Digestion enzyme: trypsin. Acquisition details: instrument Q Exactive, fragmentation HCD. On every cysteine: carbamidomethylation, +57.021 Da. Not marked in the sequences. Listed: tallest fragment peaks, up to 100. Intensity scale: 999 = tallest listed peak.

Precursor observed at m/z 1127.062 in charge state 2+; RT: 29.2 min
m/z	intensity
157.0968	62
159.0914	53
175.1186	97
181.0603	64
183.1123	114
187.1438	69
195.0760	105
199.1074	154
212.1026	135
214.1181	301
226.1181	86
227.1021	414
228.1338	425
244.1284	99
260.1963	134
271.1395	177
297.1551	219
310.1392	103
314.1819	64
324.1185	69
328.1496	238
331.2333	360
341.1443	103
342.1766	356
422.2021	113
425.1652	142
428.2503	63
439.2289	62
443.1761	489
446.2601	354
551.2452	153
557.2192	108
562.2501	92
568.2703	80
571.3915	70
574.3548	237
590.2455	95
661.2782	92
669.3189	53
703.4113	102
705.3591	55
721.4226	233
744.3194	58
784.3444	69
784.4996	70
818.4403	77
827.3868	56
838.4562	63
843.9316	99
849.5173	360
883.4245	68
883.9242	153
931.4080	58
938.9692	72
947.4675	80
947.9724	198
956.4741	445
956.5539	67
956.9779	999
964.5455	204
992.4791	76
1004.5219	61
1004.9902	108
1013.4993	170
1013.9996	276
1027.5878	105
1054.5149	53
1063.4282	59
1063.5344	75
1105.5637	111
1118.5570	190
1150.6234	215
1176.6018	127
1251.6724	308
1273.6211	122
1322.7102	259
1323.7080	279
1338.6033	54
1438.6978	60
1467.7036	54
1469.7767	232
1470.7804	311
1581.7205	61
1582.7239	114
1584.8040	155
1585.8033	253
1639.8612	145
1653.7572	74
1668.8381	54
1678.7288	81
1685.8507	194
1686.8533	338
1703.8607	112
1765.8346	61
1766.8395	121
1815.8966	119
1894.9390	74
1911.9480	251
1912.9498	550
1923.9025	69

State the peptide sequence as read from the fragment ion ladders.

Precursor: m/z 1127.062; charge: 2+; neutral mass: 2252.109 Da.

Reading from the C-terminal end, the y series starts at water plus a proton (19.018):
y2 260.1963: +241.1785 = a gap that fits K + L/I (order open)
y3 331.2333: +71.0370 = A
y4 446.2601: +115.0268 = D
y5 574.3548: +128.0947 = K
y6 721.4226: +147.0678 = F
y7 849.5173: +128.0947 = K
y8 964.5455: +115.0282 = D
y9 1150.6234: +186.0779 = W
y10 1251.6724: +101.0490 = T
y11 1322.7102: +71.0378 = A
y12 1469.7767: +147.0665 = F
y13 1584.8040: +115.0273 = D
y14 1685.8507: +101.0467 = T
y16 1911.9480: +226.0973 = a gap that fits E + P (order open)
Remaining mass between the last y ion and MH+: 341.17 = a gap (residues unknown)

Start at 1.007 (a proton) and follow the b series from the N-terminus:
b ion 228.1338: +227.1265 = a gap that fits A + R, or L/I + N, or Q + V (order open)
b ion 342.1766: +114.0428 = N
b ion 439.2289: +97.0523 = P
b ion 568.2703: +129.0414 = E
b ion 669.3189: +101.0486 = T
b ion 784.3444: +115.0255 = D
b ion 931.4080: +147.0636 = F

Together the steps give [227.1265]NPETDFATWDKFKDA[241.1785], with each open stretch written as its mass.

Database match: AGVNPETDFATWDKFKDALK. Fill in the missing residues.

The gap of 227.1265 is AGV, calculated 227.127.
The gap of 241.1785 is LK, calculated 241.179.
Total: 2252.111 Da calculated, 2252.109 Da from the precursor.

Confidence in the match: 0.99
Fragment assignments:
internal GV	157.0968
W immonium	159.0914
internal PE-CO	199.1074
internal NP	212.1026
internal VN	214.1181
internal PE	227.1021
b(3)	228.1338
internal DK	244.1284
y(2)	260.1963
internal GVN	271.1395
internal PET-H2O	310.1392
a(4)	314.1819
internal PET	328.1496
y(3)	331.2333
internal NPE	341.1443
b(4)	342.1766
b(5)-NH3	422.2021
y(4)-H2O	428.2503
b(5)	439.2289
internal PETD	443.1761
y(4)	446.2601
b(6)-NH3	551.2452
b(6)	568.2703
y(5)	574.3548
internal PETDF	590.2455
internal PETDFA	661.2782
b(7)	669.3189
y(6)-H2O	703.4113
y(6)	721.4226
b(8)	784.3444
y(7)	849.5173
b(9)	931.4080
y(16)-H2O²⁺	947.4675
y(16)²⁺	956.4741
y(16)²⁺ 13C	956.9779
y(8)	964.5455
y(17)-NH3²⁺	1004.9902
y(17)²⁺	1013.4993
y(17)²⁺ 13C	1013.9996
y(18)-NH3²⁺	1054.5149
p-NH3²⁺	1118.5570
y(9)	1150.6234
y(10)	1251.6724
y(11)	1322.7102
y(11) 13C	1323.7080
y(12)	1469.7767
y(12) 13C	1470.7804
y(13)	1584.8040
y(13) 13C	1585.8033
y(14)-NH3	1668.8381
y(14)	1685.8507
y(14) 13C	1686.8533
y(16)	1911.9480
y(16) 13C	1912.9498